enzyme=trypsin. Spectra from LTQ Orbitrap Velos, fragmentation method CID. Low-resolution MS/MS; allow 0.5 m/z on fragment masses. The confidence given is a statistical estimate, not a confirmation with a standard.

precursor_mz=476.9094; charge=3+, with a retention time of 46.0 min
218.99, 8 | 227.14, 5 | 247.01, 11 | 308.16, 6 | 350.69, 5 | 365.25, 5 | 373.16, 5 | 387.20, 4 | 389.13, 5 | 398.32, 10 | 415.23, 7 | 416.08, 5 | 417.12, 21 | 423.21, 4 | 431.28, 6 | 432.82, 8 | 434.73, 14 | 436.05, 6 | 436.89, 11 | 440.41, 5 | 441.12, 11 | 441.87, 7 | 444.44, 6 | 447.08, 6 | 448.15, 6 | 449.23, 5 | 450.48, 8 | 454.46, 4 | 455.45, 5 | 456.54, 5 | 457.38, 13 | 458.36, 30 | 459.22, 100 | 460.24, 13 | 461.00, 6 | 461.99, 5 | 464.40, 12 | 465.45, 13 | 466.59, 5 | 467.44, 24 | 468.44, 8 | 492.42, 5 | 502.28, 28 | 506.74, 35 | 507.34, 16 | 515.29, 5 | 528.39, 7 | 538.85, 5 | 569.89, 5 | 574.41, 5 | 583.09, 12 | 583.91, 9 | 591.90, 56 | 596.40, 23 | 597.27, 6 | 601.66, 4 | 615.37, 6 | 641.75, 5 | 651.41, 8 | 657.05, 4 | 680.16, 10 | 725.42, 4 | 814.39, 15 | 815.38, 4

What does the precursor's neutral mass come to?
Neutral mass: 1427.706 Da; formula: (m/z − 1.00728) × 3.

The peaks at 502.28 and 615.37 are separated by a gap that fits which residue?
The separation is 113.09, consistent with leucine or isoleucine (L/I) at residue mass 113.08.

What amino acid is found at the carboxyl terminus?
Lysine, symbol K.

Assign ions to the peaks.
mz,ion
502.28,y4
615.37,y5 +I
365.25,y6^2 +N
458.36,y8^2 +DA
506.74,y9^2 +P
591.90,y11^2 +GL
247.01,b2 +DM
417.12,b4 +GL
814.39,b8
464.40,b9^2 +I
218.99,a2
815.38,b8 iso1

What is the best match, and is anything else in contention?
DMGLPDANIQQVK (very strong, 99%)

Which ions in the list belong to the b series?
b2, b4, b8 and b9.

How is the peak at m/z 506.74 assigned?
m/z 506.74: y9^2, the last 9 residues (PDANIQQVK), charge 2+.

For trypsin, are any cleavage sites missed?
No, none.

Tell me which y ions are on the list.
y4, y5, y6, y8, y9 and y11.